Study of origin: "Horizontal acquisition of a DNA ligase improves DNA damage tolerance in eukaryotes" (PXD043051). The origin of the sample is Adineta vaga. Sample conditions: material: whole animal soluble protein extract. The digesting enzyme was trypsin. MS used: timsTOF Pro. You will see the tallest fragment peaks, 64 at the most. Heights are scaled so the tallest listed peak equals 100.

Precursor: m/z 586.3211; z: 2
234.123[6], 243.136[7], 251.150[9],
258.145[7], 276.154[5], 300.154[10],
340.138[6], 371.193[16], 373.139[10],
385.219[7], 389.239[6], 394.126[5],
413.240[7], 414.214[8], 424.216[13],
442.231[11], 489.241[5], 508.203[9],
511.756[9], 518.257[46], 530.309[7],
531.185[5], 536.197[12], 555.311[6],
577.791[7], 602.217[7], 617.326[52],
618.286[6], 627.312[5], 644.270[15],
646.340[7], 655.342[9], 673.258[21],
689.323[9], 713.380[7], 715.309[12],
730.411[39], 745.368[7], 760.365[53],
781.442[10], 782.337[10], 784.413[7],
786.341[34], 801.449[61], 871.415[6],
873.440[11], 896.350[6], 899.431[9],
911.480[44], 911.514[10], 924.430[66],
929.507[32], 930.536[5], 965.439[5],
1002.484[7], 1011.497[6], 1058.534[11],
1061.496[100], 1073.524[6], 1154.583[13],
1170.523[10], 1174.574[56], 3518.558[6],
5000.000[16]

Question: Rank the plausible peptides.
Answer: IEQALVDQQK
How sure: very strong, 99%

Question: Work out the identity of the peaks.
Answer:
801.449  y(7)
617.326  y(5)
518.257  y(4)
730.411  y(6)
929.507  y(8)
371.193  b(3)
424.216  b(4)-H2O
442.231  b(4)
258.145  y(2)-NH3
784.413  y(7)-NH3
713.380  y(6)-NH3
385.219  y(3)-H2O
243.136  b(2)
555.311  b(5)

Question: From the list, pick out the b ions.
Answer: b2, b3, b4 and b5.

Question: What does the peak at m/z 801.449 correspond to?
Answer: That peak, m/z 801.449, is y(7): the last 7 residues (ALVDQQK), charge 1+.